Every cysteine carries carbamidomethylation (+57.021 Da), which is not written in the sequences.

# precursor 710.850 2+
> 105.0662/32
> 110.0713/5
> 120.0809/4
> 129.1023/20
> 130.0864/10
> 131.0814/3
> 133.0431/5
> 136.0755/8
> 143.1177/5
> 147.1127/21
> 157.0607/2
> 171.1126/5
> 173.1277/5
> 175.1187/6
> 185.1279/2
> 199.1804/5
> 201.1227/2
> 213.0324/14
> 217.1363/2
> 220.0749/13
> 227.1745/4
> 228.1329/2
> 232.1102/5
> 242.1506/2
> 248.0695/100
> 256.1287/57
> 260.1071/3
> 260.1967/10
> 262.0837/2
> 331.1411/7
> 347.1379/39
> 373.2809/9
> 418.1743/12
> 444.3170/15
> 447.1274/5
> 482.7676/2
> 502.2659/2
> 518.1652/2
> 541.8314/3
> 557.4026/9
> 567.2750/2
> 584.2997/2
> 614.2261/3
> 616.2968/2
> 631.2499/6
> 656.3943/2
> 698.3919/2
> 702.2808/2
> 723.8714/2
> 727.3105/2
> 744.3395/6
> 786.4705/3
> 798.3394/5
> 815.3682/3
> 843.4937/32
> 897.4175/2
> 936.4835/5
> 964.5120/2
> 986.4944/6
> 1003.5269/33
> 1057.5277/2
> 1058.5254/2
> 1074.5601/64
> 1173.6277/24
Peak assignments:
129.1023	y1-H2O
130.0864	y1-NH3
133.0431	imm C(cam)
143.1177	int(VA-CO)
147.1127	y1
171.1126	int(VA)
185.1279	int(IA)
199.1804	int(LI-CO)
220.0749	a2
227.1745	int(LI)
232.1102	int(CV-CO)
248.0695	b2
260.1071	int(CV)
260.1967	y2
331.1411	int(CVA)
347.1379	b3
373.2809	y3
418.1743	b4
444.3170	y4
447.1274	int(CGND)
502.2659	y9++
557.4026	y5
786.4705	y7
843.4937	y8
986.4944	y9-NH3
1003.5269	y9
1057.5277	y10-NH3
1058.5254	y10-NH3 isotope
1074.5601	y10
1173.6277	y11
Top hit: SCVACGNDIALIK
Probability: 99%
Competing matches: -
Elemental formula: C58H101N17O20S2; Matched intensity: 70%; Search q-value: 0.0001; Neutral mass: 1419.685 Da; Stretches of unproven order: S1-C2, N7-D8

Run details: The proteins underwent trypsin digestion.